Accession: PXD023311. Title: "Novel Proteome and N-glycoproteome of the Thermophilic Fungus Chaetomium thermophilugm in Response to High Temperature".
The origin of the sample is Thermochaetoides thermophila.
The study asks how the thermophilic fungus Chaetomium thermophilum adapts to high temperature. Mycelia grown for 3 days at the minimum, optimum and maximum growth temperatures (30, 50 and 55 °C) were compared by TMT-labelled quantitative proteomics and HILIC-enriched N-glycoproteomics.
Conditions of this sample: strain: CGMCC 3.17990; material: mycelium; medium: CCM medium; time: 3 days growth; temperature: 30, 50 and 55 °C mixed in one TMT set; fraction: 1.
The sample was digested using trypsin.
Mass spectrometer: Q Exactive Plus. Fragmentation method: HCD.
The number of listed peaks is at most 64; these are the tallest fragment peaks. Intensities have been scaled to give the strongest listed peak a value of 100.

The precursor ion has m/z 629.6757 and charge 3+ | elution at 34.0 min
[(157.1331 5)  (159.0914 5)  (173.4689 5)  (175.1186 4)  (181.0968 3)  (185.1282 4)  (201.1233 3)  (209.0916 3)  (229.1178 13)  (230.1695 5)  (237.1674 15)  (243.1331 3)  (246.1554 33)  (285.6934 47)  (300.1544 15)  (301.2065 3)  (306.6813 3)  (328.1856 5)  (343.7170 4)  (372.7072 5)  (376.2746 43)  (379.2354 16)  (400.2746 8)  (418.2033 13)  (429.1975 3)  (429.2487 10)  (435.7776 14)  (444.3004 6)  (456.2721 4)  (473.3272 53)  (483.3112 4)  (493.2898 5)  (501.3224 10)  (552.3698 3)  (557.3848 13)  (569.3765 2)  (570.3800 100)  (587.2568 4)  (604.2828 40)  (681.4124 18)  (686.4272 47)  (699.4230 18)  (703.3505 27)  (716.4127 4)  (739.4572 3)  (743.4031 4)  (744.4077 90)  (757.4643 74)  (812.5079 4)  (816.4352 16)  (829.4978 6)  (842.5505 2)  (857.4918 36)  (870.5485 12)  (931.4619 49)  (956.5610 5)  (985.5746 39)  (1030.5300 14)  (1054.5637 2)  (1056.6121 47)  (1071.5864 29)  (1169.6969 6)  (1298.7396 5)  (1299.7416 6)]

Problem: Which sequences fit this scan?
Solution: [TMT6plex]-AVTENLVDIVWGDAR - 99%

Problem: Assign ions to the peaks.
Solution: immonium W (159.0914), y1+ (175.1186), y3++ (181.0968), int VT (201.1233), int DI (229.1178), intact tag (230.1695), y2+ (246.1554), b1+ (301.2065), int LVD (328.1856), b2+ (400.2746), y4+ (418.2033), a3+ (473.3272), b3-H2O+ (483.3112), b3+ (501.3224), y5-NH3+ (587.2568), y5+ (604.2828), y6+ (703.3505), a5+ (716.4127), b5+ (744.4077), y7+ (816.4352), a6+ (829.4978), b6+ (857.4918), y8+ (931.4619), b7+ (956.5610), y9+ (1030.5300), b8-NH3+ (1054.5637), b8+ (1071.5864)

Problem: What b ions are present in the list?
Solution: b1, b2, b3, b5, b6, b7 and b8.

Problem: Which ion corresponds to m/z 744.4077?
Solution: m/z 744.4077, ion b5+, the first 5 residues (AVTEN), charge 1+.

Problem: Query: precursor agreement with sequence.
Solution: m/z calculated: 629.6773. Resulting error: -2.5 ppm.